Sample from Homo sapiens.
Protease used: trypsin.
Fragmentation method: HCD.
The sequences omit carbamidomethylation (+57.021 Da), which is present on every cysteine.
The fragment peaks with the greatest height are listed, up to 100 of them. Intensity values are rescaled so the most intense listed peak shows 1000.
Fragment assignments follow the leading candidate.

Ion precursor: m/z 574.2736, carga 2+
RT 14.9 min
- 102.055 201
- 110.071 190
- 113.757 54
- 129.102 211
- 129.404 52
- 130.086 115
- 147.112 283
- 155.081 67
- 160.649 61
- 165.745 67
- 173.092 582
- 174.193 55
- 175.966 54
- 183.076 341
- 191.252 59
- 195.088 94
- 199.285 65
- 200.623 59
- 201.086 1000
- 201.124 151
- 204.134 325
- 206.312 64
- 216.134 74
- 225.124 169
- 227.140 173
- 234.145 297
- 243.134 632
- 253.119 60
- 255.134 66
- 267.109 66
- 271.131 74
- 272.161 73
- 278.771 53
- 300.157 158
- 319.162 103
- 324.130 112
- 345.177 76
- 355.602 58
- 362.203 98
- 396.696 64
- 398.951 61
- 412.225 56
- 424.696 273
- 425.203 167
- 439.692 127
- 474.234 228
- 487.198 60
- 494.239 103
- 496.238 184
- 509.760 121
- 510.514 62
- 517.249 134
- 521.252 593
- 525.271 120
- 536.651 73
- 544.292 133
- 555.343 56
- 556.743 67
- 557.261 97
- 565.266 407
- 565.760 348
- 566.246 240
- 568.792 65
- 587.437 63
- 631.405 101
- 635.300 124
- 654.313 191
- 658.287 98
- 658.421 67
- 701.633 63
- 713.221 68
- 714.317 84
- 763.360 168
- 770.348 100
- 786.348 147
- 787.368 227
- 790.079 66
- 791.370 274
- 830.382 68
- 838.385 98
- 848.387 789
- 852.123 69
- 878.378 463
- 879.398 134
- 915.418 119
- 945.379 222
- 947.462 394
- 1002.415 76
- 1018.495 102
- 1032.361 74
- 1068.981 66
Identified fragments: 102.06 -> a1, 110.07 -> imm. H, 129.10 -> y1-18, 130.09 -> y1-17, 147.11 -> y1, 173.09 -> a2, 183.08 -> b2-18, 195.09 -> internal GH, 201.09 -> b2, 216.13 -> y2-18, 234.15 -> y2, 267.11 -> internal HE, 272.16 -> a3, 300.16 -> b3, 324.13 -> internal GHE, 345.18 -> y3-17, 362.20 -> y3, 424.70 -> y7^2+, 474.23 -> y8^2+, 487.20 -> internal GHEY, 494.24 -> b5, 509.76 -> y9^2+, 525.27 -> y4, 565.27 -> p-18^2+, 565.76 -> p-17^2+, 654.31 -> y5, 786.35 -> b7, 791.37 -> y6, 830.38 -> y7-18, 848.39 -> y7, 947.46 -> y8, 1018.50 -> y9
Candidates, best first:
1. (ac)-SAVGHEYQSK [almost certain, 99%]
Modified residues: acetylation on the N-terminus; Formula: C49H74N14O18; Calculated mass: 1146.5306 Da; Precursor mass error: +1.8 ppm; From protein: Src substrate cortactin (CTTN, Q14247); Residues: 98-107